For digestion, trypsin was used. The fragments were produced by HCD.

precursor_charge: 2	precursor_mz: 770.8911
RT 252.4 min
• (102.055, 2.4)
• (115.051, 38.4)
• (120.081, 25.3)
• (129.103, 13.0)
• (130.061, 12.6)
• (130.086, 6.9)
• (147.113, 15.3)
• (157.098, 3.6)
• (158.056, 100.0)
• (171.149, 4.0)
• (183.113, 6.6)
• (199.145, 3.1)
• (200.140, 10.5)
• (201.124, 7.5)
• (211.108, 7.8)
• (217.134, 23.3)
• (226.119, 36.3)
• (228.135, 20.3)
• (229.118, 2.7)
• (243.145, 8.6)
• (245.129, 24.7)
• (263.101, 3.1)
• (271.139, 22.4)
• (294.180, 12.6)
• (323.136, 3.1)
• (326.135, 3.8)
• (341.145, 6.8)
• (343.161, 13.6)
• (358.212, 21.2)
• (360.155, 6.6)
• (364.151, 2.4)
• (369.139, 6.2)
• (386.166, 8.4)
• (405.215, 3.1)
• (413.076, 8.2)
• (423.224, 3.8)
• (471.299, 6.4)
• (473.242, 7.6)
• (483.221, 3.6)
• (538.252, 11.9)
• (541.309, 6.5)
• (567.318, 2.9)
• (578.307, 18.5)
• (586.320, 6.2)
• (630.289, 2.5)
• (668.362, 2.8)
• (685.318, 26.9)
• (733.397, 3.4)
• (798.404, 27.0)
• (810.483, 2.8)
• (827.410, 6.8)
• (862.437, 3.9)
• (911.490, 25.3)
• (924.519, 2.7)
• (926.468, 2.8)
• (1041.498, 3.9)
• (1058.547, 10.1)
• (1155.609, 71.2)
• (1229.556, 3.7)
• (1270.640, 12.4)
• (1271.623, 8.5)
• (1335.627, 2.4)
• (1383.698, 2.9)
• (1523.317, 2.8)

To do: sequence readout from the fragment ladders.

The neutral mass calculated from the precursor m/z 770.8911 and charge 2+ is 1539.768 Da.

y ladder as read from the C-terminus, with water plus a proton (19.018) as the base:
y1 147.113: +128.095 = K
y2 294.180: +147.067 = F
y3 423.224: +129.044 = E
y4 538.252: +115.028 = D
y5 685.318: +147.066 = F
y6 798.404: +113.086 = L/I
y7 911.490: +113.086 = L/I
y8 1058.547: +147.057 = F
y9 1155.609: +97.062 = P
y10 1270.640: +115.031 = D
Subtracting the last y ion from MH+: 270.13 = a gap consistent with N + R

b ladder from the N-terminus, baseline proton = 1.007:
b1 158.056: +157.049 = N with the terminal +43.01
b2 271.139: +113.083 = L/I
b3 386.166: +115.027 = D
b4 483.221: +97.055 = P
b5 630.289: +147.068 = F

Matched to (+43.01)-NLDPFLLFDEFK, 1539.761 Da calc. The mass differences alone cannot distinguish L from I.

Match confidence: 99%
Peak annotations: 147.113 [y1], 294.180 [y2], 423.224 [y3], 538.252 [y4], 685.318 [y5], 798.404 [y6], 911.490 [y7], 1058.547 [y8], 1155.609 [y9], 578.307 [y9^2], 1270.640 [y10], 158.056 [b1], 271.139 [b2], 386.166 [b3], 483.221 [b4], 630.289 [b5], 129.103 [y1-H2O], 130.086 [y1-NH3], 405.215 [y3-H2O], 369.139 [b3-NH3], 130.061 [a1], 243.145 [a2], 201.124 [int(LD-CO)], 217.134 [int(PF-CO)], 229.118 [int(LD)], 245.129 [int(PF)], 263.101 [int(FD)], 358.212 [int(PFL)], 360.155 [int(DPF)], 471.299 [int(PFLL)], 473.242 [int(LDPF)], 733.397 [int(PFLLFD)], 102.055 [imm E], 120.081 [imm F]